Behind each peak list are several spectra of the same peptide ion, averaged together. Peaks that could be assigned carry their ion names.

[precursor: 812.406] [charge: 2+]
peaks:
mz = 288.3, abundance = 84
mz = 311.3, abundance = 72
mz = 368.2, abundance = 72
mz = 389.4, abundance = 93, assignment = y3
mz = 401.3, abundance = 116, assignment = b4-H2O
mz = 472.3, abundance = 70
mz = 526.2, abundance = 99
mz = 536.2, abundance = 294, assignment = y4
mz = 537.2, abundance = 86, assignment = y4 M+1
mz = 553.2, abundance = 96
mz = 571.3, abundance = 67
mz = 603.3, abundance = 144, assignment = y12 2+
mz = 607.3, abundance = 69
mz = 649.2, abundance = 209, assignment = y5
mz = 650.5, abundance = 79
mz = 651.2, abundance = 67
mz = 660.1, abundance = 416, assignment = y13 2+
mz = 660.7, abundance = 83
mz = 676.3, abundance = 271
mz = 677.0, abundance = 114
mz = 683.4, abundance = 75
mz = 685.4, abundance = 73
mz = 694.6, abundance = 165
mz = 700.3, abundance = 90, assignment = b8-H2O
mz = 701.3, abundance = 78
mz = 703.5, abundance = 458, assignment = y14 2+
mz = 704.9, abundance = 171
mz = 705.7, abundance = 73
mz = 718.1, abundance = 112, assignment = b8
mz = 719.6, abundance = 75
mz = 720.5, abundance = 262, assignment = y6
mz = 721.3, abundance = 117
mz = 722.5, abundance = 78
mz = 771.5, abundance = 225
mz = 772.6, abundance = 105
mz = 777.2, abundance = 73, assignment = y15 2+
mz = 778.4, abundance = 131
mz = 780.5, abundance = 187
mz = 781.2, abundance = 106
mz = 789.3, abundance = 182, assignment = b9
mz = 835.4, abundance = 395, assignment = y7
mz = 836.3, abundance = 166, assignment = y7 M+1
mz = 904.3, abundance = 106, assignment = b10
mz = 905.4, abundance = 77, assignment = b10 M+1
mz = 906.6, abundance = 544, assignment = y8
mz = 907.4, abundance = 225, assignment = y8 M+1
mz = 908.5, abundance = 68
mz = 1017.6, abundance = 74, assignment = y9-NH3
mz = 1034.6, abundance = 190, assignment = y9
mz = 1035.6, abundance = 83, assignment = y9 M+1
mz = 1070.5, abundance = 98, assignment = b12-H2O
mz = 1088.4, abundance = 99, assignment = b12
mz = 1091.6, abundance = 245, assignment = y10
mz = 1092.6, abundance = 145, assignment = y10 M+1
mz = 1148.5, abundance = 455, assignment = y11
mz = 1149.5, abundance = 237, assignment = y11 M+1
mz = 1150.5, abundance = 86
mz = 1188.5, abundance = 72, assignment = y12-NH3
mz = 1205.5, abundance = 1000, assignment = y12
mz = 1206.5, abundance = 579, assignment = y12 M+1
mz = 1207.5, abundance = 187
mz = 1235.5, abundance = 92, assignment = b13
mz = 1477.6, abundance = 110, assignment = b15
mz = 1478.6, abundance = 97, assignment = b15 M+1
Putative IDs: {"AFSIGGGQADALM[Oxidation]LEK": 0.99}
Modifications: oxidation on M13
Chemical formula: C70H114N18O24S
Intensity explained: 70%

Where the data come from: Species of origin: Escherichia coli. Peptides were fragmented with CID. Expect fragment mass errors of up to 0.5 m/z.